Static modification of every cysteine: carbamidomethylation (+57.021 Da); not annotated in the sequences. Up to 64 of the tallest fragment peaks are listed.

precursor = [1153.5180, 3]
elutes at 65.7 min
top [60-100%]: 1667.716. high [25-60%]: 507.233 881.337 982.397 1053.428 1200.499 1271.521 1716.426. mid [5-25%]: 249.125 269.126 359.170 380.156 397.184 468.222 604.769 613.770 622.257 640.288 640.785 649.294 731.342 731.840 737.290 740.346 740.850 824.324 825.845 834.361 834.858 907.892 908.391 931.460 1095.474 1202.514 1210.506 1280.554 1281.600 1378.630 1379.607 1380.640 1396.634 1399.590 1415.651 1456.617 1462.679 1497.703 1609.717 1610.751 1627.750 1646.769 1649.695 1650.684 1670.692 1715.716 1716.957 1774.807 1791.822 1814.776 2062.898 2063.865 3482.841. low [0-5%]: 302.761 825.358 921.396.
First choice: QTFPGHESDINAVTFFPNGQAFATGSDDATCR
Confidence: almost certain, 99%
Lower-ranked matches: none in contention
Chemical formula: C149H216N42O52S
Calculated mass: 3457.5269 Da
Precursor error: +1.5 ppm
Bonds covered: 17 of 31
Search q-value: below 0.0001
Protein's organism: Drosophila melanogaster
Residues the ladder does not order: Q1-N11, P17-N18, A29-R32
Peak identities: y4 (507.233) | y5 (622.257) | y6 (737.290) | y7 (824.324) | y8 (881.337) | y9 (982.397) | y10 (1053.428) | y11 (1200.499) | y12 (1271.521) | y13 (1399.590) | y14 (1456.617) | y16 (1667.716) | y16 2+ (834.361) | y17 (1814.776) | y17 2+ (907.892) | y19 (2062.898) | b11 2+ (613.770) | b12 2+ (649.294) | b13 (1396.634) | b14 (1497.703) | b16 (1791.822) | y16-H2O (1649.695) | y16-NH3 (1650.684) | y16-H2O 2+ (825.358) | y16-NH3 2+ (825.845) | b3-H2O (359.170) | b10-NH3 (1095.474) | b11-H2O 2+ (604.769) | b12-NH3 (1280.554) | b12-H2O 2+ (640.288) | b12-NH3 2+ (640.785) | b13-H2O (1378.630) | b13-NH3 (1379.607) | b14-H2O 2+ (740.346) | b14-NH3 2+ (740.850) | b15-NH3 (1627.750) | b16-NH3 (1774.807) | internal-TF (249.125) | internal-PNG (269.126) | internal-PNGQ (397.184) | internal-PNGQA (468.222) | y17 2+ isotope (908.391)

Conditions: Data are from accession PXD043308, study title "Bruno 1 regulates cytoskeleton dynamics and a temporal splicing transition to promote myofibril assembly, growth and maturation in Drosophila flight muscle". Derived from Drosophila melanogaster. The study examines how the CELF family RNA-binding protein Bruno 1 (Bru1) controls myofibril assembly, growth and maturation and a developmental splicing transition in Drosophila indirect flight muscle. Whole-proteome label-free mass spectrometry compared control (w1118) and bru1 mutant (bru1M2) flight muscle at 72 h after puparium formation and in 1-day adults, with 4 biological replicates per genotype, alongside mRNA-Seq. Experimental condition: material: flight muscle. Protein cleavage by trypsin. Fragmentation by HCD; spectra measured on Q Exactive HF.